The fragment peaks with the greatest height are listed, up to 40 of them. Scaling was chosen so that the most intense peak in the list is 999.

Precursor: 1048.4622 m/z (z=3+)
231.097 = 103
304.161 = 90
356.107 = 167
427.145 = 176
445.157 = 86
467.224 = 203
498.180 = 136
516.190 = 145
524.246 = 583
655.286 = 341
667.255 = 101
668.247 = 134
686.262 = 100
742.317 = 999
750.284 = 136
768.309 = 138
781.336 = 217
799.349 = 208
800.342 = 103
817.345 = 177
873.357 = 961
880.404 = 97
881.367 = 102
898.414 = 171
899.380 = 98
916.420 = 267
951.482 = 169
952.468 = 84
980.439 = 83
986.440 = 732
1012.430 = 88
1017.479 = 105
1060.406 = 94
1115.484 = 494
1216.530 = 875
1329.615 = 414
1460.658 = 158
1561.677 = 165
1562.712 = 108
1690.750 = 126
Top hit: EEDAASTLVTGSEYETMLTEIMSMGYER - confident
Formula: C131H207N31O52S3
Matched intensity: 78%
Backbone bonds with an ion: 16 of 27
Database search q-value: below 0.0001
Neutral mass: 3142.365 Da
Identified fragments:
231.097 a2
304.161 y2
356.107 b3-H2O
427.145 b4-H2O
445.157 b4
467.224 y3
498.180 b5-H2O
516.190 b5
524.246 y4
655.286 y5
686.262 b7-H2O
742.317 y6
799.349 b8-H2O
873.357 y7
898.414 b9-H2O
916.420 b9
986.440 y8
1017.479 b10
1115.484 y9
1216.530 y10
1329.615 y11
1460.658 y12
1690.750 y14

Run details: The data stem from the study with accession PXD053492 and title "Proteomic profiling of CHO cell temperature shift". The sample was taken from Cricetulus griseus. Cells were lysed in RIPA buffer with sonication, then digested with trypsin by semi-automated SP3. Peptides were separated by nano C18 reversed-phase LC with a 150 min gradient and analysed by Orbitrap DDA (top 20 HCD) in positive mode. Sample details: strain: CHO-K1 (monoclonal antibody producing); material: cells; medium: SFM-II; treatment: 37 °C (no shift). The sample was digested using trypsin. Instrument = Orbitrap Eclipse; fragmentation = HCD.